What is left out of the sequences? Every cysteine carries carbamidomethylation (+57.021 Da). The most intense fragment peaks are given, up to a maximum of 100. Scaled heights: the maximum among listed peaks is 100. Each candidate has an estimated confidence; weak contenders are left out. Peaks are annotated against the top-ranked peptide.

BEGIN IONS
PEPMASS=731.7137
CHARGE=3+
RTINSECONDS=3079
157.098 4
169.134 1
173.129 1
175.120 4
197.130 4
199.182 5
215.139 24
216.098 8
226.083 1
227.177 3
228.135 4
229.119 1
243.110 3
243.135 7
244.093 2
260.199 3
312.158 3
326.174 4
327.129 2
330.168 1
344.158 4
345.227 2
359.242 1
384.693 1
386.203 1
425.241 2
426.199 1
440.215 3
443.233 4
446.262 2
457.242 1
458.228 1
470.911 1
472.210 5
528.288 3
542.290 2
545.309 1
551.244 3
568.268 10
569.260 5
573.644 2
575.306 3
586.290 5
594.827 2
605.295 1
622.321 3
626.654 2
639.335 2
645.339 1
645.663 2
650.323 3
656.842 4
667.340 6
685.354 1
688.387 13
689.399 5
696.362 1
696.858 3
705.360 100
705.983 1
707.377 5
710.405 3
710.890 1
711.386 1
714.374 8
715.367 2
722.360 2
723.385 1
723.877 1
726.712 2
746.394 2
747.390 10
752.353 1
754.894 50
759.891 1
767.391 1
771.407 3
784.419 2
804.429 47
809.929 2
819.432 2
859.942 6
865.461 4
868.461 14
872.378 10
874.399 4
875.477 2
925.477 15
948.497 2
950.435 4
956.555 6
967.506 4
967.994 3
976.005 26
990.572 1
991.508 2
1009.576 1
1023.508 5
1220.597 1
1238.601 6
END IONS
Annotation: 175.120 y1+ +R, 345.227 y3+ +LG, 545.309 y5+ +AE, 771.407 y7+ +PE, 386.203 y7++, 528.288 y9++ +RQ, 656.842 y11++ +QE, 705.360 y12++ +P, 754.894 y13++ +V, 804.429 y14++ +V, 868.461 y15++ +Q, 925.477 y16++ +N, 976.005 y17++ +T, 243.135 b2+ +EI, 458.228 b4+ +TN, 586.290 b5+ +Q, 685.354 b6+ +V, 784.419 b7+ +V, 457.242 y4-NH3+, 696.362 y12-H2O++, 696.858 y12-NH3++, 746.394 y13-NH3++, 859.942 y15-NH3++, 967.506 y17-NH3++, 326.174 b3-H2O+, 440.215 b4-H2O+, 568.268 b5-H2O+, 569.260 b5-NH3+, 667.340 b6-H2O+, 767.391 b7-NH3+, 991.508 b9-H2O+, 639.335 b11-NH3++, 215.139 a2+, 169.134 int(VP-CO), 197.130 int(VP), 216.098 int(TN), 228.135 int(QV), 243.110 int(NQ), 344.158 int(TNQ), 426.199 int(QPEA)
What it could be:
#1 EITNQVVPQERQPEAELGR (high)
Calculated monoisotopic mass: 2192.1186 Da
Error: +0.3 ppm
Intensity explained: 69%
Protein match: E3 ubiquitin-protein ligase RNF216 (RNF216, Q9NWF9)
Position in protein: 187-205
Protein's organism: Homo sapiens
Precursor neutral mass: 2192.119 Da
Order not shown by the fragments: E1-I2, Q9-E10, R11-Q12, P13-E14, A15-E16, L17-G18

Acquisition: The sample originates from Homo sapiens. Protein cleavage by trypsin. MS2 fragmentation method: HCD.